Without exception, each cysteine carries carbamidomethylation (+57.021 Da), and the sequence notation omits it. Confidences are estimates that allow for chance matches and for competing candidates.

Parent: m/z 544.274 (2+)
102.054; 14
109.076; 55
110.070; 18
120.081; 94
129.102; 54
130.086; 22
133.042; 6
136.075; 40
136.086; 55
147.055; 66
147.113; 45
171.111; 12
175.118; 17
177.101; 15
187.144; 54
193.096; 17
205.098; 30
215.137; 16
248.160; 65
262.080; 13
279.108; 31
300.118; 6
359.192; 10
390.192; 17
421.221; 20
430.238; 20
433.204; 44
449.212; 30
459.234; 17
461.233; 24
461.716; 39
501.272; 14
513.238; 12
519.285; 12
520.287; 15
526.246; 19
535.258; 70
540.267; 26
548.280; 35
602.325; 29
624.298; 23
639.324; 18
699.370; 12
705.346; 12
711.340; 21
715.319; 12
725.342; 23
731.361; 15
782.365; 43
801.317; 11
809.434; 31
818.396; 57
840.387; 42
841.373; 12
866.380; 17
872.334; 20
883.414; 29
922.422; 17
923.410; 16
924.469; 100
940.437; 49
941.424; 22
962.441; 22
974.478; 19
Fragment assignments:
- y1 +K, 147.11
- y2 +T, 248.16
- y4 +YE, 540.27
- y5 +V, 639.32
- y7 +GI, 809.43
- y8 +D, 924.47
- b2 +[Delta:H(2)C(2)]-HD, 279.11
- b4 +GI, 449.21
- b5 +V, 548.28
- b6 +Y, 711.34
- b7 +E, 840.39
- b8 +T, 941.42
- y1-H2O, 129.10
- y1-NH3, 130.09
- y3-H2O, 359.19
- b8-H2O, 923.41
- a1, 136.09
- a4, 421.22
- a5, 520.29
- p-H2O^2, 535.26
- immonium E, 102.05
- immonium H, 110.07
- immonium Y, 136.08
Rank 1: [Delta:H(2)C(2)]-HDGIVYETK
Probability: 70%
Observed mass: 1086.533 Da

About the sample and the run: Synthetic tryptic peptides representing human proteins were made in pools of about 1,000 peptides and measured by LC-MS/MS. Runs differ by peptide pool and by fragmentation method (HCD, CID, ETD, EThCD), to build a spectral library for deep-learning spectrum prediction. The sample: run type: standard; material: synthetic tryptic peptide pool. Spectra from Orbitrap Fusion ETD, fragmentation method HCD. No biological sample was used; the peptides were synthesised.